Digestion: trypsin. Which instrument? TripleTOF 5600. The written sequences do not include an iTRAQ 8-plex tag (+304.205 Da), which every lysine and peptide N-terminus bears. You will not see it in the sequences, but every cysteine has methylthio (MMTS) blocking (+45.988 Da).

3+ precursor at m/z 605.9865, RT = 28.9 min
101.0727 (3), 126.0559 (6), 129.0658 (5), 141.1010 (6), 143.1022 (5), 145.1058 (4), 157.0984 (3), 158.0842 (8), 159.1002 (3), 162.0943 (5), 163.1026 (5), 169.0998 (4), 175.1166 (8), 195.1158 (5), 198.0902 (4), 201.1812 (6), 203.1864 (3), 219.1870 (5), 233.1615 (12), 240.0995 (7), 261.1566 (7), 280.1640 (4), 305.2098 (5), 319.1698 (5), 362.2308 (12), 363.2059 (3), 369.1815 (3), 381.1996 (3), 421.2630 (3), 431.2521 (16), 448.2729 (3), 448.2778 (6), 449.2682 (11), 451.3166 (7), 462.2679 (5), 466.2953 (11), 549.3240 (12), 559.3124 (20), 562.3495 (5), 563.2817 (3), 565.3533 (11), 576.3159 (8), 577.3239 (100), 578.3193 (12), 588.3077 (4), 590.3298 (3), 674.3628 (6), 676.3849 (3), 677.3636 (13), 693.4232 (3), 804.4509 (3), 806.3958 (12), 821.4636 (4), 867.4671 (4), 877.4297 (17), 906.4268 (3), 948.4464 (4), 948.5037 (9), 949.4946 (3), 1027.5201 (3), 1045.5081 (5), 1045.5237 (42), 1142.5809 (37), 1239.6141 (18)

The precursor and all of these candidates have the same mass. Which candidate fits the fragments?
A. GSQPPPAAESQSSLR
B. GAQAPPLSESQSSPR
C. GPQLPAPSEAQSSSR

Best fit: A
b and y ions that find a matching peak: 12 for A, 2 for B and 3 for C.

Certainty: 0.99
Fragment assignments:
y1 175.1166
intact tag 305.2098
b1 362.2308
a2 421.2630
b2-H2O 431.2521
b2 449.2682
y4 462.2679
a3 549.3240
b3-H2O 559.3124
y11-NH3(2+) 563.2817
b3 577.3239
y5 590.3298
y6 677.3636
y7 806.3958
y8 877.4297
y10-H2O 1027.5201
y10 1045.5237
y11 1142.5809
y12 1239.6141